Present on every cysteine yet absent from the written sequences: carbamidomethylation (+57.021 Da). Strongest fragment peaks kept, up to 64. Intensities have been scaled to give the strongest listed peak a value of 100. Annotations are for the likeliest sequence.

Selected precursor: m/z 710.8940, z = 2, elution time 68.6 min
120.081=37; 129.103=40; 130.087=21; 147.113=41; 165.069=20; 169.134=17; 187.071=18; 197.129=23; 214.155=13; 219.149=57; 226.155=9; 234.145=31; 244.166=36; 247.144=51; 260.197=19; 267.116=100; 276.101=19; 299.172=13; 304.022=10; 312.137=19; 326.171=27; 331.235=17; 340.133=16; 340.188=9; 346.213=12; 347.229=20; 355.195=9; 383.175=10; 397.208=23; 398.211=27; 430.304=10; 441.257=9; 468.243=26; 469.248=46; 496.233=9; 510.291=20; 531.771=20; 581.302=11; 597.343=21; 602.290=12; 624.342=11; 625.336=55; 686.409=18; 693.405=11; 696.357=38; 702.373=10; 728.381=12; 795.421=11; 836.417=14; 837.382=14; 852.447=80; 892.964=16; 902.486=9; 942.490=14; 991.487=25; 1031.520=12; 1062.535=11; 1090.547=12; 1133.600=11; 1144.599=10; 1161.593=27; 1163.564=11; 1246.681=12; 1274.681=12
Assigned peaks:
147.113	y1 +K
260.197	y2 +L
331.235	y3 +A
430.304	y4 +V
602.290	b5
991.487	b8 +FLE
1090.547	b9 +V
1161.593	b10 +A
581.302	b10^2
1274.681	b11 +L
129.103	y1-H2O
130.087	y1-NH3
469.248	b4-H2O
1133.600	a10
1246.681	a11
120.081	imm. F
ID: SDRKDFLEVALK
How sure: probable, 90%
Mods: none; Molecular formula: C63H105N17O20; Error: +0.9 ppm; Backbone bonds with an ion: 5 of 11; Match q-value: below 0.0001; Protein match: Response regulator receiver domain protein (HCBAA847_1799, A0AAI8MPE8); Residues: 203-214; Residues the ladder does not order: S1-D5, F6-E8

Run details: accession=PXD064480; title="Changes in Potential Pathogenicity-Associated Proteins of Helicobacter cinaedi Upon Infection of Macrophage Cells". Sample species: Helicobacter cinaedi CCUG 18818 = ATCC BAA-847. Conditions of this sample: strain: ATCC BAA-847. Digest: trypsin. Note that the instrument was Q Exactive HF.